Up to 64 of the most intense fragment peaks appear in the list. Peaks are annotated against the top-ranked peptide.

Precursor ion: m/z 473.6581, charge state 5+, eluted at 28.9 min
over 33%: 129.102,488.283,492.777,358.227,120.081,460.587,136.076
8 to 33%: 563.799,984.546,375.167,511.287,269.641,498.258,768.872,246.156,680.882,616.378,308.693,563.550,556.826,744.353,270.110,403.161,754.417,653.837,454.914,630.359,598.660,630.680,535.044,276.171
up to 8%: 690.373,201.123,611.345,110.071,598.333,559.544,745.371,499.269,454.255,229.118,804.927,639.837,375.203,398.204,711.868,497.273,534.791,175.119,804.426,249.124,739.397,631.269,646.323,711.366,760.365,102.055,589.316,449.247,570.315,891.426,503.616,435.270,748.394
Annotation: y1 175.119; y2 246.156; y3 375.203; y4 488.283; y5 616.378; y5++ 308.693; y6++ 358.227; y9 984.546; y9++ 492.777; y10++ 556.826; y11++ 630.359; y12++ 680.882; y12+++ 454.255; y13++ 754.417; b2 229.118; b7 744.353; a2 201.123; int(PGD) 270.110; int(KPGD) 398.204; int(PGDVK) 497.273; immonium E 102.055; immonium F 120.081
Rank 1: IDGNKESLFTFKPGDVKLEAR (prob. 99%)
Mods: none; Chemical formula: C106H170N28O33; Monoisotopic mass: 2363.2485 Da; Backbone bonds with an ion: 13 of 20; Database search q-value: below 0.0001; From protein: Cell division protein FtsA (Amuc_1101, B2UR42); Taxon: Akkermansia muciniphila; Observed mass: 2363.254 Da

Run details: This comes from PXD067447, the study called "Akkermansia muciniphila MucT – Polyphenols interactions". Taxon: Akkermansia muciniphila ATCC BAA-835. Sample details: strain: MucT (ATCC BAA-835); material: cells; medium: basal medium; treatment: vehicle control; time: 21 h. Protein cleavage by trypsin. Fragment spectra were generated by HCD and measured on Orbitrap Exploris 480.